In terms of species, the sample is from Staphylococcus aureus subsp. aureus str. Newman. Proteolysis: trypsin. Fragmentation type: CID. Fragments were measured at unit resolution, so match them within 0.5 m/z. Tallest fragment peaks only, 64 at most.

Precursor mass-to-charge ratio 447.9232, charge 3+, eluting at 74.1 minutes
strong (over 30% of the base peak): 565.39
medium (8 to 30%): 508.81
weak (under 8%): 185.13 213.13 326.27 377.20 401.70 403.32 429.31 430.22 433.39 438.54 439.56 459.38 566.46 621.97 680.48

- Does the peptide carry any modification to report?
  Nope.

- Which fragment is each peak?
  {"401.70": "y6++", "459.38": "y7++", "508.81": "y8++", "565.39": "y9++", "377.20": "y9+++", "621.97": "y10++", "213.13": "b2", "185.13": "a2"}

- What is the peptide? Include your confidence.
  VILVDDHYIVR
Confidence in the match: near certain
Close rivals: none close

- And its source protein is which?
  DNA-binding response regulator (NWMN_1740, A0A0H3K994), residues 4 to 14.